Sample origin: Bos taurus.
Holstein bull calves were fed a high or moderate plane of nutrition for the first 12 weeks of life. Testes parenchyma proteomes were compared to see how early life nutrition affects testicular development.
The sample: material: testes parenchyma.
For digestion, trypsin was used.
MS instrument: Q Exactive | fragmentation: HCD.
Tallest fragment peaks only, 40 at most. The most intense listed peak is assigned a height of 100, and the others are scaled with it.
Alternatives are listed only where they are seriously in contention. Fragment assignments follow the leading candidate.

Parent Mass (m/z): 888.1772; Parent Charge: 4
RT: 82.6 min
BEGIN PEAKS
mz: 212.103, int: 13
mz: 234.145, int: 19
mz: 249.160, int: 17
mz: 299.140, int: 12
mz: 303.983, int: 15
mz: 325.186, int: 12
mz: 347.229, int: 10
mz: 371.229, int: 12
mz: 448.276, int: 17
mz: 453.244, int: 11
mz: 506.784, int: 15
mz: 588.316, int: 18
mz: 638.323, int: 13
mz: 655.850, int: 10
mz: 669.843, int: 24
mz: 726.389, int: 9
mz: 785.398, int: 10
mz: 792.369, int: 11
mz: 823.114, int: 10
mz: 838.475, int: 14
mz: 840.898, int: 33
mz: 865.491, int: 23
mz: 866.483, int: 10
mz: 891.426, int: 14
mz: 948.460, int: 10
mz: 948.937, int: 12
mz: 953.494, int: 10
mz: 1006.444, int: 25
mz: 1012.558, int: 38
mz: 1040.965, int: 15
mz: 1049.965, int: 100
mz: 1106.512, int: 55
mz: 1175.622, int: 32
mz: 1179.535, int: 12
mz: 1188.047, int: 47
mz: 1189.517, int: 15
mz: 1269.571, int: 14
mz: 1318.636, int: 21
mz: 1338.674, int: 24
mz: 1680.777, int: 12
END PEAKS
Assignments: PN internal (212.103), y2 (234.145), PNI internal (325.186), y3 (347.229), y4 (448.276), PNIQ internal (453.244), b9(2+) (506.784), b10(2+) (588.316), PNIQGQ internal (638.323), b11(2+) (669.843), b12(2+) (726.389), y13(2+) (792.369), y7 (838.475), y14(2+) (840.898), b8 (865.491), y15(2+) (891.426), y16(2+) (948.937), y8 (953.494), y17(2+) (1006.444), b9 (1012.558), y18-H2O(2+) (1040.965), y18(2+) (1049.965), y19(2+) (1106.512), b10 (1175.622), y20-NH3(2+) (1179.535), y20(2+) (1188.047), y21(2+) (1269.571), b11 (1338.674), y14 (1680.777)
What it could be:
1) KVPNIQGQFYYISDDTPHQSYDDLNYTLSK | confident
Modifications: none
Molecular formula: C160H233N39O53
Calculated monoisotopic mass: 3548.6736 Da
Intensity explained: 82%
Bond coverage: 15 of 29
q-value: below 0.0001
Residues whose order the peaks leave open: K1-Q8, H18-D22, L24-Y26, S29-K30